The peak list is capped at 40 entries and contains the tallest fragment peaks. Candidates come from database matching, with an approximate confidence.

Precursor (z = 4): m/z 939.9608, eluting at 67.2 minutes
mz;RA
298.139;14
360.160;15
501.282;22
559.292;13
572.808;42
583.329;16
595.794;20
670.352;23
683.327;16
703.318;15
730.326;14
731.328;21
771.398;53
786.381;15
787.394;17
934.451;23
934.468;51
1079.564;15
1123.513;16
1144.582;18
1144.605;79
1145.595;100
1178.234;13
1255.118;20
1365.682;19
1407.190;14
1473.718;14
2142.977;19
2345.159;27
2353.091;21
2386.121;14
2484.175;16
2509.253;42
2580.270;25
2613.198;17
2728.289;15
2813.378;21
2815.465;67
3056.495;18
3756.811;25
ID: VEMLNDLESFAYGMGLLKDEDLEPIYTSGHLEK (high)
Modified residues: none
Chemical formula: C167H258N38O56S2
Monoisotopic mass: 3755.7950 Da
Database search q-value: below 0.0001
Order taken from the database: V1-M3, L4-E8, S9-Y12, M14-L22, P24-I25, G29-K33
Matched peaks: [(360.160, "b3"), (572.808, "y10 2+"), (583.329, "y5"), (670.352, "y6"), (771.398, "y7"), (934.468, "y8"), (1144.582, "y20 2+"), (1144.605, "y10"), (1407.190, "y25 2+"), (2345.159, "y21"), (2353.091, "b21-H2O"), (2484.175, "b22"), (2613.198, "b23"), (2813.378, "y25"), (3756.811, "precursor")]

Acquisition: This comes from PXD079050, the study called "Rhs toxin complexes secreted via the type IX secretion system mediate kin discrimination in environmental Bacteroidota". Material from Chryseobacterium nematophagum was analysed. The sample: material: culture supernatant (secreted proteins); genotype: wild type; time: overnight culture; extract: TCA precipitation. Protein digestion was performed with trypsin. The instrument in this experiment was timsTOF HT.